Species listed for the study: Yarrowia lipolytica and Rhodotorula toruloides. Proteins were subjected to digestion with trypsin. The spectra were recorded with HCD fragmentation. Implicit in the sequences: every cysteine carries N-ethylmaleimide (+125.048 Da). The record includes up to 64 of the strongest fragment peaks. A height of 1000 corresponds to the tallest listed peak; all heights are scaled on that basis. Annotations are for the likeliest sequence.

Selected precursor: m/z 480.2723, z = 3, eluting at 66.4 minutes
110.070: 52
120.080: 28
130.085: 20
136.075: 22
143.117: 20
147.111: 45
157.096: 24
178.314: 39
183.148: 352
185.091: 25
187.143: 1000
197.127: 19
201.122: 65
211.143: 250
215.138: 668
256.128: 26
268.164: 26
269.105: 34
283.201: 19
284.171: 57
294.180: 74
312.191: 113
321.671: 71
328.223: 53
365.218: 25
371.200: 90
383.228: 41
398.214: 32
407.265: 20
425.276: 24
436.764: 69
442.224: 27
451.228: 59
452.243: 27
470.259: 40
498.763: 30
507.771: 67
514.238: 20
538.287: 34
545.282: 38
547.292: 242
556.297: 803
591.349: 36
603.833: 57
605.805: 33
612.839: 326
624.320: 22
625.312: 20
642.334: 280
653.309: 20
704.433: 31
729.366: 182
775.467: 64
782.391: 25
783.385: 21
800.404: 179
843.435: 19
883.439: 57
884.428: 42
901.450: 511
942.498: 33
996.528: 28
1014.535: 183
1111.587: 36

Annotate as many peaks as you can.
110.070 is immonium H, 120.080 is immonium F, 130.085 is y1-NH3, 147.111 is y1, 157.096 is int SP-CO, 183.148 is int IP-CO, 185.091 is int SP, 187.143 is a2, 197.127 is b2-H2O, 211.143 is int IP, 215.138 is b2, 256.128 is int ASP, 284.171 is y2, 294.180 is int PLT-H2O, 312.191 is int PLT, 321.671 is y5(2+), 328.223 is b3, 371.200 is y10(3+), 383.228 is int PLTA, 398.214 is y3, 407.265 is b4-H2O, 425.276 is b4, 442.224 is y8-H2O(2+), 451.228 is y8(2+), 470.259 is int PLTAS, 498.763 is y9-H2O(2+), 507.771 is y9(2+), 545.282 is y4, 547.292 is y10-H2O(2+), 556.297 is y10(2+), 603.833 is y11-H2O(2+), 612.839 is y11(2+), 625.312 is y5-NH3, 642.334 is y5, 729.366 is y6, 782.391 is y7-H2O, 800.404 is y7, 883.439 is y8-H2O, 884.428 is y8-NH3, 901.450 is y8, 996.528 is y9-H2O, 1014.535 is y9, 1111.587 is y10

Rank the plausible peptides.
TLIPLTASPFNHK 99%